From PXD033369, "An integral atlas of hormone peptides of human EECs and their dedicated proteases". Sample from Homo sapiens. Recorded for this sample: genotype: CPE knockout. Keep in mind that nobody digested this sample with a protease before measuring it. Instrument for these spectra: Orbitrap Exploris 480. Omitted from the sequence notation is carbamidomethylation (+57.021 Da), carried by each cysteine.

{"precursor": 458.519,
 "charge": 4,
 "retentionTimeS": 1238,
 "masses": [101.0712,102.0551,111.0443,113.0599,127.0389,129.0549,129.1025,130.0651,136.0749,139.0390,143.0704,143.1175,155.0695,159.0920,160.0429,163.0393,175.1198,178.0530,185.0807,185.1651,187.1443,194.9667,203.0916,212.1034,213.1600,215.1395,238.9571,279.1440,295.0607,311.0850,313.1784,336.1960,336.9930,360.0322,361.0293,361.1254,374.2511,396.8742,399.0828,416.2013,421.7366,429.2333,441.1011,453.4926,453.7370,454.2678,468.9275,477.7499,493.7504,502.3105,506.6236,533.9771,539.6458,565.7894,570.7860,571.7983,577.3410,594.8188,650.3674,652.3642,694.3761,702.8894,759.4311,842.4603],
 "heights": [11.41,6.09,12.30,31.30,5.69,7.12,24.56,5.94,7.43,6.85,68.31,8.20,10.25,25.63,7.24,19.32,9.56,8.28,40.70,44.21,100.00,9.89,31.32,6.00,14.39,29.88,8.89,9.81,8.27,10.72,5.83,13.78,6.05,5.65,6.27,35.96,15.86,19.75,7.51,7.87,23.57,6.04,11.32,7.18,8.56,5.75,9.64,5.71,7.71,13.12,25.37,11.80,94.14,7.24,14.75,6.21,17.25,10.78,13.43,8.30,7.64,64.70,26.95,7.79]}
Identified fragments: 652.3642 -> y11++, 702.8894 -> y12++ +T, 468.9275 -> y12+++, 759.4311 -> y13++ +I, 506.6236 -> y13+++, 539.6458 -> y14+++ +V, 577.3410 -> y15+++ +L, 215.1395 -> b2 +TL, 694.3761 -> y12-NH3++, 187.1443 -> a2, 454.2678 -> prec-NH3++++, 429.2333 -> internal VITD, 101.0712 -> immonium Q, 102.0551 -> immonium E
Call: TLVITDKEKAEKLKQS
Reliability: fairly confident, 90%
Mods: none; Elemental formula: C80H143N21O27; Explained intensity: 37%; Bonds covered: 5 of 15; Organism: Homo sapiens; Neutral mass: 1830.047 Da